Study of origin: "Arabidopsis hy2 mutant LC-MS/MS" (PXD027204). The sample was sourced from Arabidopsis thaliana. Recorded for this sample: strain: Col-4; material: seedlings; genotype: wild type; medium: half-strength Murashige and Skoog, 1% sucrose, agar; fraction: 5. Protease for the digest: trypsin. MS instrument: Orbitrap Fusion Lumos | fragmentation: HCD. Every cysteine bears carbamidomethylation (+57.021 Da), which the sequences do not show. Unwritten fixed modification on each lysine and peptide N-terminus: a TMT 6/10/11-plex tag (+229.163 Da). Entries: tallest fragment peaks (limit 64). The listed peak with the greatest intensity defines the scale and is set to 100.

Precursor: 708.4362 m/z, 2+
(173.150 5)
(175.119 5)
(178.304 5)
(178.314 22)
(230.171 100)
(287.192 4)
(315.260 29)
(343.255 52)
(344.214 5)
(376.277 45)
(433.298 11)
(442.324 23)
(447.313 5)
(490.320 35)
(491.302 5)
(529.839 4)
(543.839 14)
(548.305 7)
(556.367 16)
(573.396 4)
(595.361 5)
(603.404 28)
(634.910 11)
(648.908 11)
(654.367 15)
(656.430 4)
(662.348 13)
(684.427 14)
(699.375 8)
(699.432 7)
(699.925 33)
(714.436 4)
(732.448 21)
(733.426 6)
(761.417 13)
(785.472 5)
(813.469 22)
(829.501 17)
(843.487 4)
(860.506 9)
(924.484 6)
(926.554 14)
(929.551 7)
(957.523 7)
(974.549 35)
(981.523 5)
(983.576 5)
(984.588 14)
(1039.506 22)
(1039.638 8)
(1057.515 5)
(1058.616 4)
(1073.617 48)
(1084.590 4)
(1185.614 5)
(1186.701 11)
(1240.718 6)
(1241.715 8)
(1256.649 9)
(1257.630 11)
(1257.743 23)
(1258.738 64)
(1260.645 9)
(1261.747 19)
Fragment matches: y1 376.277, y2 433.298, y3 490.320, y4 603.404, y5 732.448, y6 860.506, y7 974.549, y8 1073.617, b1 343.255, b2 442.324, b3 556.367, b4 684.427, b5 813.469, b6 926.554, b7 983.576, y5-H2O 714.436, y6-NH3 843.487, y7-NH3 957.523, a1 315.260, a4 656.430, a5 785.472, precursor-H2O++ 699.432, precursor-NH3++ 699.925, tag ion 230.171
Rank 1: IVNQELGGK
How sure: secure
Runners-up: none in contention
PTMs: only the fixed ones; Molecular formula: C57[13C]8H112N14[15N]2O18; Mass error: +2.0 ppm; Bond coverage: 8 of 8; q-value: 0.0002; Observed mass: 1414.858 Da; Order not fixed by the main ion series: none
Another precursor seems to contribute: GFNNVYDK, charge 2, m/z 707.89; its peaks: y2 491.302, b3 548.305, y3 654.367, b4 662.348, b5 761.417, b6 924.484, y6 981.523, b7 1039.506